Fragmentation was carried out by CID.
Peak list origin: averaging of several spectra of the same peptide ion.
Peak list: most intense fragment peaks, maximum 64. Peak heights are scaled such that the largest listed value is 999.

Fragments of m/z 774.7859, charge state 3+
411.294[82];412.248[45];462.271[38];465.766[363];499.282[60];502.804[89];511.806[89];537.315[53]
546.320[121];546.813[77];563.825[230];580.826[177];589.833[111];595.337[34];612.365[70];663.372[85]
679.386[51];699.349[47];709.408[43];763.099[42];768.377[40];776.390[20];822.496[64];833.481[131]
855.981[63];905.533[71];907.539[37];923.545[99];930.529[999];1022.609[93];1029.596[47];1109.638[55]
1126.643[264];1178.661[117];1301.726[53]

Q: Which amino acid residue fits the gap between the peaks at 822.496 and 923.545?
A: Subtraction gives 101.049, which matches the residue mass of threonine (T) (101.048).

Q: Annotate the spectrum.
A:
663.372	y5
833.481	y7 +GL
930.529	y8 +P
465.766	y8(2+)
1029.596	y9 +V
1126.643	y10 +P
563.825	y10(2+)
855.981	y16(2+)
411.294	b4
612.365	b6 +NS
709.408	b7 +P
822.496	b8 +L
923.545	b9 +T
1022.609	b10 +V
1109.638	b11 +S
499.282	y4-NH3
595.337	b6-NH3
905.533	b9-H2O
1178.661	b12-H2O
412.248	internal-AILN

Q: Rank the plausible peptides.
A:
* LAILNSPLTVSSPVPGLFQQLK (secure)

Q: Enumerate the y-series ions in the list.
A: y5, y7, y8, y9, y10 and y16.

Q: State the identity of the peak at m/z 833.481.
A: Ion y7 is the peak at m/z 833.481: the last 7 residues (GLFQQLK), charge 1+.

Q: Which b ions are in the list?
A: b4, b6, b7, b8, b9, b10 and b11.